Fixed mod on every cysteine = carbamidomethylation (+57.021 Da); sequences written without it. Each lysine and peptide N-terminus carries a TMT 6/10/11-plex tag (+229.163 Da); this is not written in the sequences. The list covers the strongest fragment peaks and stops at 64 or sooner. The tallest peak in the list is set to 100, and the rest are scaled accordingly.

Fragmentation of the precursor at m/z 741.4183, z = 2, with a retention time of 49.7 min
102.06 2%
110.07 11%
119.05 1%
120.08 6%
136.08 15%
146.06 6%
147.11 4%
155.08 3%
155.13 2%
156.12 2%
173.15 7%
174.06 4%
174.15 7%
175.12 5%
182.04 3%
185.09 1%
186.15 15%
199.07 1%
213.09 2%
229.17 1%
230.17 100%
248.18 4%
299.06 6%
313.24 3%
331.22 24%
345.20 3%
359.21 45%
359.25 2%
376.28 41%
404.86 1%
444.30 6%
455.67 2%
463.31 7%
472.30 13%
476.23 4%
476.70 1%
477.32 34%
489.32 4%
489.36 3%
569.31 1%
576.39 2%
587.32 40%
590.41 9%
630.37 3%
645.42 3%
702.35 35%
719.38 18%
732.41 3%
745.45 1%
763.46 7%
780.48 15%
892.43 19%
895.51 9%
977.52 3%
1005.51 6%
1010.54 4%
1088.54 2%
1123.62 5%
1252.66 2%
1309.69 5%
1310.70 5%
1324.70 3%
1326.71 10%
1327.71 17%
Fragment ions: 376.28 is y1 +K, 477.32 is y2 +T, 590.41 is y3 +L, 780.48 is y4 +W(+3.99), 895.51 is y5 +D, 1010.54 is y6 +D, 1123.62 is y7 +L, 359.21 is b1 +E, 472.30 is b2 +L, 587.32 is b3 +D, 702.35 is b4 +D, 892.43 is b5 +W(+3.99), 1005.51 is b6 +L, 359.25 is y1-17, 763.46 is y4-17, 569.31 is b3-18, 1088.54 is b7-18, 331.22 is a1, 444.30 is a2, 977.52 is a6, 732.41 is precursor-18^2, 102.06 is Imm-E, 230.17 is cleaved tag
Candidate: ELDDW(+3.99)LTK, very likely
Mods: oxidation to kynurenine on W5; Molecular formula: C61[13C]8H110N12[15N]2O21; Calculated mass: 1480.8179 Da; Share of listed intensity explained: 68%; Bond coverage: 7 of 7; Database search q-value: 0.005; Protein's organism: Mus musculus; Observed mass: 1480.822 Da; Residues the ladder does not order: none

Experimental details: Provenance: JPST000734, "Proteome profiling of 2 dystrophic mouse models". The sample analysed here came from Mus musculus. The sample was digested using trypsin. The peptide ions were fragmented by HCD; the mass spectrometer was Q Exactive.